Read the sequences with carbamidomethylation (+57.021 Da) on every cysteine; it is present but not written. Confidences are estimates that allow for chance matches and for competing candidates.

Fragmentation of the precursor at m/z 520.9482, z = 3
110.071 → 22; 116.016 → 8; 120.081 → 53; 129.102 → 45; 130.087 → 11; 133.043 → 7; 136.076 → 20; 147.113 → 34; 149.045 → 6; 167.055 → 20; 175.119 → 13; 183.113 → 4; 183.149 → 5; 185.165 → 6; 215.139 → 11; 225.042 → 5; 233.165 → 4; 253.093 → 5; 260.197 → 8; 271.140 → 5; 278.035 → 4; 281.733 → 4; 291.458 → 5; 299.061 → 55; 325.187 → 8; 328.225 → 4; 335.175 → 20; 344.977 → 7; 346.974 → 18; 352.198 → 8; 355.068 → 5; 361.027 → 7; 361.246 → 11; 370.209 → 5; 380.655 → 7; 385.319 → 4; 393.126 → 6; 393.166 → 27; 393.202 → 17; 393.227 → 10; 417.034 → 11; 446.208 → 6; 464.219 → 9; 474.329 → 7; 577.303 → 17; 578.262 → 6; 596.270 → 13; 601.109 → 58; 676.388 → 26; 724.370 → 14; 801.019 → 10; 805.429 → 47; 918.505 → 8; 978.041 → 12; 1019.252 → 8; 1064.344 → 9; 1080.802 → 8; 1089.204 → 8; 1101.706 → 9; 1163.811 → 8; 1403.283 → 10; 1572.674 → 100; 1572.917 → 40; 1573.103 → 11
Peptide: QAAVCLLESDLTLK
Certainty: high, 99%
Competing matches: none in contention
Modified residues: only the fixed ones
Formula: C67H117N17O23S
Calculated monoisotopic mass: 1559.8229 Da
Error: -0.1 ppm
Intensity explained: 22%
Backbone bonds with an ion: 8 of 13
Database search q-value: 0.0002
Residues the ladder does not order: Q1-A3, C5-L7, S9-D10
What each peak is: 805.429 = y7, 129.102 = y1-H2O, 147.113 = y1, 676.388 = y6, 361.246 = y3, 130.087 = y1-NH3, 260.197 = y2, 352.198 = b4-H2O, 474.329 = y4, 133.043 = C(cam) immonium, 271.140 = b3, 370.209 = b4
Another precursor seems to contribute: TLHDELEFIEGMK [z=3] - 215.139 = b2, 335.175 = y3, 464.219 = y4, 577.303 = y5, 596.270 = b5, 724.370 = y6

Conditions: Taxonomy: Schistosoma mansoni. Recorded for this sample: material: esophageal fragment; time: adult, 45 days after mouse infection. Cleavage enzyme: trypsin.